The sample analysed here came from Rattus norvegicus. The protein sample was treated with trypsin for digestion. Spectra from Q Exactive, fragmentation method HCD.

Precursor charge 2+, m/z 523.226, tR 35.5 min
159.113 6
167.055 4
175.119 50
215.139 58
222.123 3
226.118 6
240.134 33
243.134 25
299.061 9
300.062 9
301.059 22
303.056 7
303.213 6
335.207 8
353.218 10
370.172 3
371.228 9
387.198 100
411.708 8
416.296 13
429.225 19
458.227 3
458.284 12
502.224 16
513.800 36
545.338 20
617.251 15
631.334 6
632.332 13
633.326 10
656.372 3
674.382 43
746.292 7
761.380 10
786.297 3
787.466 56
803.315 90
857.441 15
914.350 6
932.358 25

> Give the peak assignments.
175.119 y1 +R, 387.198 y3 +PD, 502.224 y4 +D, 617.251 y5 +D, 746.292 y6 +E, 803.315 y7 +G, 932.358 y8 +E, 243.134 b2 +LE, 370.172 y3-NH3, 914.350 y8-H2O, 215.139 a2

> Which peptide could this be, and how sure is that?
LEGEDDPDR [0.99]

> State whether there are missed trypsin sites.
None present.

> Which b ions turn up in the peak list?
b2.

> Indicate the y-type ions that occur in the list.
y1, y3, y4, y5, y6, y7 and y8.

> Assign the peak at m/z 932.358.
The peak at m/z 932.358 is y8: the last 8 residues (EGEDDPDR), charge 1+.